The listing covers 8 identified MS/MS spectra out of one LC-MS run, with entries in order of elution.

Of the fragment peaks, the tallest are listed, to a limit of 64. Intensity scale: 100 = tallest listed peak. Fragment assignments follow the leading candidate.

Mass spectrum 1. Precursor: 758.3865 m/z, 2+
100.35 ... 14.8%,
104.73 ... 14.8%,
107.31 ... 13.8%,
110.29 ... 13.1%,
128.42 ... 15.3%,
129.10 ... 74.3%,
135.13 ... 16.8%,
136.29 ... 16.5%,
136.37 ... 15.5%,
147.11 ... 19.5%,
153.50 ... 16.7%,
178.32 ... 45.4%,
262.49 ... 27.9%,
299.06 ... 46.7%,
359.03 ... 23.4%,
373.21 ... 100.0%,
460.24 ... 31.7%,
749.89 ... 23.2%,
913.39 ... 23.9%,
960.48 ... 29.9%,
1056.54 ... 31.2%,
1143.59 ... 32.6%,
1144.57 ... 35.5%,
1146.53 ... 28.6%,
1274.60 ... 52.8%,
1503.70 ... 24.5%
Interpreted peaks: [(129.10, "y1-H2O"), (147.11, "y1"), (373.21, "y3"), (460.24, "y4"), (960.48, "y10"), (1056.54, "b12"), (1146.53, "y12"), (1274.60, "y14")]
Suggested sequence: KLGAGEGGEASVSPEK [high, 90%]

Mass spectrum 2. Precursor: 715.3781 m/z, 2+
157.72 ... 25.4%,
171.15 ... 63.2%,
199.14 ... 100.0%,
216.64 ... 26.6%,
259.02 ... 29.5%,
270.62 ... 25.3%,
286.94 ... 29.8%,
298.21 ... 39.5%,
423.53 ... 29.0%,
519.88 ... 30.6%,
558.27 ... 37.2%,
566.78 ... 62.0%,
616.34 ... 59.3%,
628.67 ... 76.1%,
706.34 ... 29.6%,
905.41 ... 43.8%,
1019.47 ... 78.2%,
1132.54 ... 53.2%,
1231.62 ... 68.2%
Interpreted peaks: [(171.15, "a2"), (199.14, "b2"), (298.21, "b3"), (558.27, "y9-NH3^2"), (566.78, "y9^2"), (616.34, "y5"), (905.41, "y7"), (1019.47, "y8"), (1132.54, "y9"), (1231.62, "y10")]
Suggested sequence: VVVLNC[Carbamidomethyl]EPSKER [high, 90%]

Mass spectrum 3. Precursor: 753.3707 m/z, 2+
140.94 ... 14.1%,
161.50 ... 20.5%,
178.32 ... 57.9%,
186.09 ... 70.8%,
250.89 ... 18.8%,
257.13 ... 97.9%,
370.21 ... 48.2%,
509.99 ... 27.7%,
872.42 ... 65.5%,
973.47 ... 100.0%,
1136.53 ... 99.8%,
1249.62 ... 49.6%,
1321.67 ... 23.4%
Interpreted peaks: [(186.09, "b2"), (257.13, "b3"), (370.21, "b4"), (872.42, "y8"), (973.47, "y9"), (1136.53, "y10"), (1249.62, "y11")]
Suggested sequence: NAALYTGSSDHTIR [high, 90%]

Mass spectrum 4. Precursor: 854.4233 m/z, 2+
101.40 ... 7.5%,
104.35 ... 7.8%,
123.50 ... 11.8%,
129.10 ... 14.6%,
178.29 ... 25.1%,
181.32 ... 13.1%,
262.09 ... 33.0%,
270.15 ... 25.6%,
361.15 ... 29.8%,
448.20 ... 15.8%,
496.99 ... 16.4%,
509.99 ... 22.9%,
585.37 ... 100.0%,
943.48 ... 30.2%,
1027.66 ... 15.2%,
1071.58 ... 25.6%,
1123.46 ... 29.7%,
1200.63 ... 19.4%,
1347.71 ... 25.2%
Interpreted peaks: [(262.09, "b2"), (361.15, "b3"), (585.37, "y5"), (943.48, "y8"), (1071.58, "y9"), (1123.46, "b9"), (1200.63, "y10"), (1347.71, "y11")]
Suggested sequence: TC[Carbamidomethyl]VFEKENDPTVLR [high, 90%]

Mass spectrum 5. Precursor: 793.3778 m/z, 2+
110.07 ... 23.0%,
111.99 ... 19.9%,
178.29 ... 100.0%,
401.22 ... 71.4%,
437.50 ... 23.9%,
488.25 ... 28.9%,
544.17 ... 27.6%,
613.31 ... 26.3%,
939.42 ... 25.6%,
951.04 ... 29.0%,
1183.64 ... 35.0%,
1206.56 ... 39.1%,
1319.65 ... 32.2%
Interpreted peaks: [(110.07, "imm H"), (401.22, "y3"), (1206.56, "y10"), (1319.65, "y11")]
Suggested sequence: HELSTEYIPDPER [high, 90%]

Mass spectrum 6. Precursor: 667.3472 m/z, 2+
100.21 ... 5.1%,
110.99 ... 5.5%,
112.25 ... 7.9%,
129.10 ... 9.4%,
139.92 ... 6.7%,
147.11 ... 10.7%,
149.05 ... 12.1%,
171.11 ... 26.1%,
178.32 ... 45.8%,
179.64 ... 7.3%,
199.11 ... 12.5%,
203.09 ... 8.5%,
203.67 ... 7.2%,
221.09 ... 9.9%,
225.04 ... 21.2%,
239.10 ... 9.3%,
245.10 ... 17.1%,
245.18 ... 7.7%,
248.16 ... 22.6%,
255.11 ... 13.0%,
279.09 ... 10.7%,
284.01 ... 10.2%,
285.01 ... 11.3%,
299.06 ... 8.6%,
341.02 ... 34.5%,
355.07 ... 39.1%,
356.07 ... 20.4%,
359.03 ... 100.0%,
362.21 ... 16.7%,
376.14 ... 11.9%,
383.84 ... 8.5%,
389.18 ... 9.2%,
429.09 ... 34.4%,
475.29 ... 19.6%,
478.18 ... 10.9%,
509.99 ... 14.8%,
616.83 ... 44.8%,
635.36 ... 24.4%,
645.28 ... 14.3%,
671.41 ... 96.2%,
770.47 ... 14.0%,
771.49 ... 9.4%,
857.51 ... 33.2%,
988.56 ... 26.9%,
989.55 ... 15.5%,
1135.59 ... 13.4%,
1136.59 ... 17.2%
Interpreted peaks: [(129.10, "y1-H2O"), (147.11, "y1"), (171.11, "a2"), (199.11, "b2"), (248.16, "y2"), (362.21, "y3"), (376.14, "internal PM[Oxidation]M"), (475.29, "y4"), (616.83, "y11^2"), (645.28, "b6-H2O"), (671.41, "y6"), (770.47, "y7"), (857.51, "y8"), (988.56, "y9"), (1135.59, "y10"), (1136.59, "y10 iso1")]
Suggested sequence: TPM[Oxidation]MSVPVLNTK [high, 90%]; TPMM[Oxidation]SVPVLNTK [very low, 5%]
These differ only in where the modification sits.

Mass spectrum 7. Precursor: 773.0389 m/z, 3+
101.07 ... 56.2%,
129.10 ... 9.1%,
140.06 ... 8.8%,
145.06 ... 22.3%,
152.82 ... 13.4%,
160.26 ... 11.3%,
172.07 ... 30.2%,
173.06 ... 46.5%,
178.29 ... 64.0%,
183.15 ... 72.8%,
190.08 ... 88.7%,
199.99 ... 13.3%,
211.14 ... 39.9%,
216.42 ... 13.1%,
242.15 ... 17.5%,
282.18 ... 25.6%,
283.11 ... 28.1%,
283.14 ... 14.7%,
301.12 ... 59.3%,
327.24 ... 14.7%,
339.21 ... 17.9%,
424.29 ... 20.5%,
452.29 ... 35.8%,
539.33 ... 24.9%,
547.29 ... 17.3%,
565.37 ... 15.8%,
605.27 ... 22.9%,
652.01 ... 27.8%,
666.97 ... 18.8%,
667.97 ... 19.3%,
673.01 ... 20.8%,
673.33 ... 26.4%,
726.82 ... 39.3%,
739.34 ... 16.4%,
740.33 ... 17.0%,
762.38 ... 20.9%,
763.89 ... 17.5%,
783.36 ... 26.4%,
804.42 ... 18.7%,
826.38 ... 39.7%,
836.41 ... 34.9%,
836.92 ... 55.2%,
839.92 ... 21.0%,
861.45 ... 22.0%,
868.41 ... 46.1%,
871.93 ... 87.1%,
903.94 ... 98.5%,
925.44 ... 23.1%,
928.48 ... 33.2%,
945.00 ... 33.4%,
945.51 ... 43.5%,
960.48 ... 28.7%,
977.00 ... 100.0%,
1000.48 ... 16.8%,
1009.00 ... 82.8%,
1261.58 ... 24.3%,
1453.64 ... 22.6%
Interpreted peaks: [(101.07, "imm Q"), (145.06, "a2"), (173.06, "b2"), (242.15, "internal LAG"), (282.18, "internal PLA"), (283.11, "b3-H2O"), (283.14, "internal GQP"), (301.12, "b3"), (339.21, "internal QPL"), (452.29, "internal PLAGL"), (565.37, "internal PLAGLI"), (605.27, "y11^2"), (673.01, "y19^3"), (726.82, "y13^2"), (739.34, "y7"), (762.38, "y8-CH4SO"), (783.36, "y14^2"), (826.38, "y8"), (836.41, "y16-CH4SO^2"), (836.92, "y16-CH4SO^2 iso1"), (868.41, "y16^2"), (871.93, "y17-CH4SO^2"), (903.94, "y17^2"), (925.44, "y9"), (928.48, "y18-CH4SO^2"), (960.48, "y18^2"), (977.00, "y19-CH4SO^2"), (1000.48, "y19-NH3^2"), (1009.00, "y19^2")]
Suggested sequence: DGQPLAGLIQDHM[Oxidation]VSGASM[Oxidation]TTR [very high, 99%]

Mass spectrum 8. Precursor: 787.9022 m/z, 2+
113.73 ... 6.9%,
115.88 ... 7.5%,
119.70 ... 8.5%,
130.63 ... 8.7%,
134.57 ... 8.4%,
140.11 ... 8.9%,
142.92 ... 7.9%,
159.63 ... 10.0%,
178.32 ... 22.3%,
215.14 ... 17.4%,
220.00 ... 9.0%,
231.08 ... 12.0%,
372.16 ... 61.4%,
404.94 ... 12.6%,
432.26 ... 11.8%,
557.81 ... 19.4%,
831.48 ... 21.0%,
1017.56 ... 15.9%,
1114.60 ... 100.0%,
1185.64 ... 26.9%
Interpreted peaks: [(215.14, "a2"), (372.16, "b3-H2O"), (432.26, "y4"), (557.81, "y10^2"), (831.48, "y8"), (1017.56, "y9"), (1114.60, "y10"), (1185.64, "y11")]
Suggested sequence: EIM[Oxidation]APWAQTVVTGR [high, 90%]

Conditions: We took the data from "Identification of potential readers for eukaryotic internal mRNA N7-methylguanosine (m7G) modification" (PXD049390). Sample: Homo sapiens. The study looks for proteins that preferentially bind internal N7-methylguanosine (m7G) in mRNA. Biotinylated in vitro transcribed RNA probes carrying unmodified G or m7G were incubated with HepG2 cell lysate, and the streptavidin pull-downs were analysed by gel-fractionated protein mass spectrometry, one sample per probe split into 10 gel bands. The sample: strain: HepG2; material: cell lysate; extract: biotinylated RNA probe streptavidin pull-down; fraction: gel band 01. The protease used was trypsin. Mass spectrometer: Orbitrap Fusion Lumos.